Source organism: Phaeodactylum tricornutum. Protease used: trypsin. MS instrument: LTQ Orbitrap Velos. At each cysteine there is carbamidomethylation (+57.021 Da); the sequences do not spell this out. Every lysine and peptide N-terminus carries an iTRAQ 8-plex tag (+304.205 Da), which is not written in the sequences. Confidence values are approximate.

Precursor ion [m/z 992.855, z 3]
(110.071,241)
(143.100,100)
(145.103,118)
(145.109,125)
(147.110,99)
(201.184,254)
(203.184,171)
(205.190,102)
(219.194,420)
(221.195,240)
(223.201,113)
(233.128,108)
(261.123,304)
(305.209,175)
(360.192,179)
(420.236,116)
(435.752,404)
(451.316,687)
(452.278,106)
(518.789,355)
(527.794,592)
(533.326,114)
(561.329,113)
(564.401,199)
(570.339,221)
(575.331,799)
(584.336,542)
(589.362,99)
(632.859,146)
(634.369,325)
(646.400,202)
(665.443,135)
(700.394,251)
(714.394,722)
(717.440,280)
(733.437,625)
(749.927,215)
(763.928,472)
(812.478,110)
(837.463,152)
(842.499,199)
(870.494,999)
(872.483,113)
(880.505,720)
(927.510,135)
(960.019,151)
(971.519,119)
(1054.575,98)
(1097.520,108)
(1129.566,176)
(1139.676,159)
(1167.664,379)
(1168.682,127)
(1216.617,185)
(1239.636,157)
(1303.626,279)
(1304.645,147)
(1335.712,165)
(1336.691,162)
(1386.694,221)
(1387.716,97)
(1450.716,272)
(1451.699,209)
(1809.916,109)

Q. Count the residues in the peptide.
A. 21 residues in total.

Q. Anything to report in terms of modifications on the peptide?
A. Yes. To be listed: oxidation on M18.

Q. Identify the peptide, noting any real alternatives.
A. {"SLEVHPSLPYVFSSSDDM(+15.99)TIK": "99%"}

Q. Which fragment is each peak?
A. 110.071 [imm. H] | 233.128 [internal PY-CO] | 261.123 [internal PY] | 305.209 [whole tag] | 360.192 [internal PYV] | 435.752 [b5²⁺] | 451.316 [y1] | 518.789 [b7-H2O²⁺] | 527.794 [b7²⁺] | 564.401 [y2] | 575.331 [b8-H2O²⁺] | 584.336 [b8²⁺] | 632.859 [b9²⁺] | 634.369 [b3] | 665.443 [y3] | 714.394 [b10²⁺] | 733.437 [b4] | 763.928 [b11²⁺] | 812.478 [y4] | 837.463 [b12²⁺] | 842.499 [a5] | 870.494 [b5] | 927.510 [y5] | 971.519 [p-CH4SO³⁺] | 1054.575 [b7] | 1129.566 [y7] | 1139.676 [a8] | 1167.664 [b8] | 1239.636 [y9-CH4SO] | 1303.626 [y9] | 1386.694 [y10-CH4SO] | 1450.716 [y10]